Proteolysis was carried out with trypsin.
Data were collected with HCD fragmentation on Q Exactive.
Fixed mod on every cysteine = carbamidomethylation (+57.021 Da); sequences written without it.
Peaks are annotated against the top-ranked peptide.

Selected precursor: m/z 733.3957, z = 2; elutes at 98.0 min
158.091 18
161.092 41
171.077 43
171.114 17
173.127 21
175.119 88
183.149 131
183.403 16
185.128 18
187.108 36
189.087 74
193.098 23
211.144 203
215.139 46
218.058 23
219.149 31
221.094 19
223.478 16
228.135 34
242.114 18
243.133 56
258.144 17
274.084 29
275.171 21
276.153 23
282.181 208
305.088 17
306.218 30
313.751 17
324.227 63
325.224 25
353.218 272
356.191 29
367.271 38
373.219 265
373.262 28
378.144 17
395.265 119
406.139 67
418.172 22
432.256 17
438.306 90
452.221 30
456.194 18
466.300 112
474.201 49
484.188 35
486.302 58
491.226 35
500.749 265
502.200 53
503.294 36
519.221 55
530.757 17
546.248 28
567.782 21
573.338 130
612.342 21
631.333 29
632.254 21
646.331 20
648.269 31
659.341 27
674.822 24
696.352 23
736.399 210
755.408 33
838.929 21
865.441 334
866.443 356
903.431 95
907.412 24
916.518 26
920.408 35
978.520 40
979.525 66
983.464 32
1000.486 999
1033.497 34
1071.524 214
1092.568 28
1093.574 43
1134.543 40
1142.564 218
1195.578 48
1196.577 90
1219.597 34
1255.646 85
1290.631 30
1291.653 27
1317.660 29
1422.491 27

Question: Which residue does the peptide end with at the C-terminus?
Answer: Arginine [R].

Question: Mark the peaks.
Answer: 158.091 (y1-17) | 175.119 (y1) | 183.149 (a2) | 185.128 (IA internal) | 187.108 (VS internal) | 211.144 (b2) | 258.144 (VSA internal) | 282.181 (PIA internal) | 306.218 (b3-18) | 324.227 (b3) | 353.218 (PIAA internal) | 367.271 (a4) | 395.265 (b4) | 432.256 (y4) | 438.306 (a5) | 452.221 (y8(2+)) | 466.300 (b5) | 474.201 (MNEV internal) | 500.749 (y9(2+)) | 903.431 (y8) | 983.464 (y9-17) | 1000.486 (y9) | 1071.524 (y10) | 1142.564 (y11) | 1255.646 (y12)

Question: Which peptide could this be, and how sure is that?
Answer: LPIAAPPMNEVSAR (very high)

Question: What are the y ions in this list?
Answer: y1, y4, y8, y9, y10, y11 and y12.

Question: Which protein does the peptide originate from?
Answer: Uncharacterized protein aq_1854 (aq_1854, O67706), residues 59 to 72.

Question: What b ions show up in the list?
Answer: b2, b3, b4 and b5.

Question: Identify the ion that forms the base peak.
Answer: The identity of the m/z 1000.486 peak is y9: the last 9 residues (PPMNEVSAR), charge 1+.